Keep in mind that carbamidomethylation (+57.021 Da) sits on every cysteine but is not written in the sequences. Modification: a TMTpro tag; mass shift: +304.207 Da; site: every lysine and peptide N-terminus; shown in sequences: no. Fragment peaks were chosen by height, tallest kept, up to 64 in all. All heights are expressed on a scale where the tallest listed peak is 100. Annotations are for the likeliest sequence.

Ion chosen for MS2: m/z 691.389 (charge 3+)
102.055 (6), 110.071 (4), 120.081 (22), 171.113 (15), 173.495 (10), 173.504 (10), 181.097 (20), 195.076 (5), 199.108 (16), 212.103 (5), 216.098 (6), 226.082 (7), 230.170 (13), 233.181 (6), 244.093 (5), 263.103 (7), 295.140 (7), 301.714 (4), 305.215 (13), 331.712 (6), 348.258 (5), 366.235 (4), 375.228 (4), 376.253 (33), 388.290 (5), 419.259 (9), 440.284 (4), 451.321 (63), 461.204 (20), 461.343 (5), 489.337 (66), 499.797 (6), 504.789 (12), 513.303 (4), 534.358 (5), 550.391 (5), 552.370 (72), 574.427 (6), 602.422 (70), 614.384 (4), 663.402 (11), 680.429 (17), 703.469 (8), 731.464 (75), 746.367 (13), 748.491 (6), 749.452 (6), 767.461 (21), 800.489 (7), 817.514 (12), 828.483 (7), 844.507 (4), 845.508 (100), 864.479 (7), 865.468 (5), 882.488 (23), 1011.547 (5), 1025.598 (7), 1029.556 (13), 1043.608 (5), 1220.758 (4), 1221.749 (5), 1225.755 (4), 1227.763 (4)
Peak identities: {"102.055": "Imm-E", "120.081": "Imm-F", "171.113": "int. PT-CO", "181.097": "int. PT-H2O", "199.108": "int. PT", "212.103": "int. NP", "216.098": "int. SQ", "226.082": "int. EN-H2O", "244.093": "int. EN", "263.103": "int. FD", "305.215": "tag ion", "331.712": "y3-H2O++", "348.258": "a1", "375.228": "y4-H2O++", "376.253": "b1", "451.321": "y1", "461.204": "int. PTFD", "461.343": "a2", "489.337": "b2", "534.358": "y2-H2O", "552.370": "y2", "574.427": "a3", "602.422": "b3", "663.402": "y3-NH3", "680.429": "y3", "703.469": "a4", "731.464": "b4", "749.452": "y4-H2O", "767.461": "y4", "817.514": "a5", "828.483": "b5-NH3", "845.508": "b5", "864.479": "y5-H2O", "865.468": "y5-NH3", "882.488": "y5", "1011.547": "y6-H2O", "1025.598": "b7-H2O", "1029.556": "y6", "1043.608": "b7"}
Rank 1: ALIENPTFDSQTK
Assignment confidence: 0.99
Chemical formula: C80[13C]14H152N18[15N]4O29 | Theoretical neutral mass: 2071.1447 Da | Bonds covered: 11 of 12 | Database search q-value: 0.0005 | From protein: DNA topoisomerase 2-alpha (Top2a, Q01320) | Residues: 365-377 | Precursor neutral mass: 2071.145 Da | Order taken from the database: P6-T7

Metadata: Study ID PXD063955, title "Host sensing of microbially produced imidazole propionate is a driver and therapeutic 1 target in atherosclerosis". The sample analysed here came from Mus musculus. The digesting enzyme was trypsin. The instrument was Orbitrap Fusion, and the fragmentation method was HCD.